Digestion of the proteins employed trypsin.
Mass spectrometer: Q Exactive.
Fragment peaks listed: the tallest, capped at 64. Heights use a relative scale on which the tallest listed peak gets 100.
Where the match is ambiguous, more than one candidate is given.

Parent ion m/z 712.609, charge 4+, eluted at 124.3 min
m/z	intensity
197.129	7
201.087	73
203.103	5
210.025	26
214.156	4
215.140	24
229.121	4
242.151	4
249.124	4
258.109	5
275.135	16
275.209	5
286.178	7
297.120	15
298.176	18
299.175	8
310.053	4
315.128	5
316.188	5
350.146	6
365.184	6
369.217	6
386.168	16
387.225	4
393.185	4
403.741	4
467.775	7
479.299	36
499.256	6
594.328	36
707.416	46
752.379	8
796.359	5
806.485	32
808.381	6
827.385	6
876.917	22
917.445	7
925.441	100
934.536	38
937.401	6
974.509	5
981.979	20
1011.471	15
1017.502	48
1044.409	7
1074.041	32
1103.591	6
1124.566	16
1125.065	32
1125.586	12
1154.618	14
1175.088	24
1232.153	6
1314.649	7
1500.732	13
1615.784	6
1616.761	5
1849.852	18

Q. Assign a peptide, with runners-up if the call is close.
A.
1. AEGQLTTIALPHDWC[Carbamidomethyl]GYGAVIDGFKK (prob. 0.99)

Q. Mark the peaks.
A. 275.209 y2; 479.299 y4; 594.328 y5; 707.416 y6; 806.485 y7; 403.741 y7 2+; 934.536 y9; 467.775 y9 2+; 1154.618 y11; 1314.649 y12; 1500.732 y13; 1615.784 y14; 808.381 y14 2+; 876.917 y15 2+; 1849.852 y16; 925.441 y16 2+; 981.979 y17 2+; 1017.502 y18 2+; 1074.041 y19 2+; 1124.566 y20 2+; 1175.088 y21 2+; 201.087 b2; 258.109 b3; 386.168 b4; 499.256 b5; 197.129 internal LT-H2O; 203.103 internal TT; 214.156 internal QL-CO; 215.140 internal LT; 229.121 internal ID; 242.151 internal QL; 286.178 internal TIA; 298.176 internal LTT-H2O; 299.175 internal GQL; 316.188 internal LTT; 350.146 internal PHD; 387.225 internal TTIA; 1125.065 y20 2+ iso1

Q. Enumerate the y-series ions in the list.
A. y2, y4, y5, y6, y7, y9, y11, y12, y13, y14, y15, y16, y17, y18, y19, y20 and y21.

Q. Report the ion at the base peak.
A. Ion: y16 2+. m/z: 925.441. Corresponds to the last 16 residues (PHDWCGYGAVIDGFKK), charge 2+.